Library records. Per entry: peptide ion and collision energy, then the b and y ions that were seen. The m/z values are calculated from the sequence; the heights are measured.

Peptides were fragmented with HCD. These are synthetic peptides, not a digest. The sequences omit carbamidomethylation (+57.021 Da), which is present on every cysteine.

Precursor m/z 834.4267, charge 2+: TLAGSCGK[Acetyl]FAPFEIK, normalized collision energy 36
  147.113[0.290] (y1)
  215.139[0.700] (b2)
  260.197[0.250] (y2)
  286.176[0.060] (b3)
  343.198[0.020] (b4)
  389.239[0.110] (y3)
  430.230[0.020] (b5)
  511.289[0.010] (y8(2+))
  536.308[0.100] (y4)
  633.361[1.000] (y5)
  704.398[0.350] (y6)
  851.466[0.310] (y7)
  1021.572[0.060] (y8)
  1078.593[0.150] (y9)
  1238.624[0.070] (y10)
  1325.656[0.020] (y11)
  1382.677[0.070] (y12)
  1453.714[0.050] (y13)

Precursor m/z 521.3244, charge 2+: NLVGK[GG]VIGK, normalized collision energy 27
  147.113[0.030] (y1)
  204.134[0.170] (y2)
  228.134[0.570] (b2)
  317.218[0.080] (y3)
  327.203[0.290] (b3)
  384.224[0.010] (b4)
  407.761[0.140] (y7(2+))
  416.287[0.070] (y4)
  464.303[0.110] (y8(2+))
  626.362[0.020] (b5)
  658.425[0.060] (y5)
  715.446[0.910] (y6)
  725.430[0.040] (b6)
  814.515[1.000] (y7)
  838.515[0.050] (b7)
  895.536[0.010] (b8)
  927.599[0.010] (y8)

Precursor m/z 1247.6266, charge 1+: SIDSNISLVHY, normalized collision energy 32
  201.123[0.090] (b2)
  316.150[0.120] (b3)
  319.140[1.000] (y2)
  403.182[0.040] (b4)
  418.208[0.210] (y3)
  517.225[0.230] (b5)
  531.293[0.080] (y4)
  618.325[0.210] (y5)
  630.309[0.250] (b6)
  717.341[0.130] (b7)
  731.409[0.030] (y6)
  830.425[0.070] (b8)
  845.452[0.020] (y7)
  929.494[0.050] (b9)
  932.484[0.060] (y8)
  1047.510[0.020] (y9)
  1066.553[0.110] (b10)

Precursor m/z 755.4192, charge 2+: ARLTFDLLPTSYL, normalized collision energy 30
  228.146[0.010] (b2)
  295.165[0.120] (y2)
  382.197[0.030] (y3)
  465.774[0.030] (b8(2+))
  580.298[0.390] (y5)
  589.346[0.010] (b5)
  693.382[0.030] (y6)
  704.373[0.150] (b6)
  817.457[0.190] (b7)
  930.541[1.000] (b8)
  1128.641[0.070] (b10)
  1215.673[0.120] (b11)
  1378.737[0.010] (b12)

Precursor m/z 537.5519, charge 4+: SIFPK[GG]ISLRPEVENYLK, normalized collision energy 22
  201.123[0.140] (b2)
  344.195[0.020] (b5(2+))
  348.192[0.030] (b3)
  400.737[0.010] (b6(2+))
  537.303[0.050] (y4)
  537.635[0.010] (b13(3+))
  568.321[0.020] (y13(3+))
  574.309[0.010] (y9(2+))
  600.672[0.280] (y14(3+))
  630.851[0.050] (y10(2+))
  649.695[1.000] (y15(3+))
  674.367[0.280] (y11(2+))
  687.382[0.040] (b5)
  691.893[0.010] (b11(2+))
  730.909[0.110] (y12(2+))

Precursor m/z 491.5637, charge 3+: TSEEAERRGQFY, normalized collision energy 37
  182.081[0.170] (y1)
  189.087[0.210] (b2)
  329.150[0.100] (y2)
  413.720[0.250] (y6(2+))
  513.759[0.210] (y8(2+))
  572.771[0.030] (b10(2+))
  578.281[0.340] (y9(2+))
  642.802[0.550] (y10(2+))
  670.331[0.030] (y5)
  686.318[1.000] (y11(2+))

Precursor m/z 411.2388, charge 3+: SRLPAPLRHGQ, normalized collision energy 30
  147.076[0.170] (y1)
  179.116[0.020] (b3(2+))
  204.098[0.080] (y2)
  227.642[0.070] (b4(2+))
  244.140[0.130] (b2)
  311.687[0.030] (b6(2+))
  341.157[0.060] (y3)
  354.201[0.460] (y6(2+))
  357.224[1.000] (b3)
  368.229[0.010] (b7(2+))
  446.280[0.210] (b8(2+))
  494.788[0.010] (y9(2+))
  497.258[0.120] (y4)
  514.809[0.110] (b9(2+))
  525.314[0.630] (b5)
  543.320[0.220] (b10(2+))
  610.342[0.250] (y5)
  707.395[0.610] (y6)
  735.451[0.010] (b7)
  778.432[0.050] (y7)
  891.552[0.020] (b8)

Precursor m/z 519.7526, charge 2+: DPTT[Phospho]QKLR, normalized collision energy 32
  175.119[0.200] (y1)
  213.087[0.120] (b2)
  288.203[0.140] (y2)
  314.135[0.110] (b3)
  363.189[0.010] (y5(2+))
  416.298[0.160] (y3)
  462.239[1.000] (y7(2+))
  544.357[0.350] (y4)
  725.371[0.050] (y5)
  826.418[0.080] (y6)

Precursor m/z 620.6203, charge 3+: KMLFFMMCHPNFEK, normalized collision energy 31
  147.113[0.342] (y1)
  260.143[0.123] (b2)
  276.155[0.082] (y2)
  317.663[0.027] (y5(2+))
  373.227[0.096] (b3)
  386.193[0.055] (y6(2+))
  423.224[0.096] (y3)
  466.208[0.027] (y7(2+))
  520.295[0.068] (b4)
  531.728[0.082] (y8(2+))
  537.267[0.082] (y4)
  597.249[0.206] (y9(2+))
  613.771[0.068] (b9(2+))
  634.320[1.000] (y5)
  667.364[0.137] (b5)
  670.783[0.397] (y10(2+))
  719.319[0.110] (b11(2+))
  744.317[0.397] (y11(2+))
  771.378[0.219] (y6)
  792.853[0.068] (b12(2+))
  798.404[0.123] (b6)
  800.859[0.534] (y12(2+))
  857.374[0.096] (b13(2+))
  866.379[0.329] (y13(2+))
  929.445[0.055] (b7)
  931.409[0.288] (y7)
  1062.450[0.301] (y8)
  1089.475[0.096] (b8)
  1193.490[0.247] (y9)
  1226.534[0.027] (b9)
  1340.558[0.151] (y10)
  1487.627[0.027] (y11)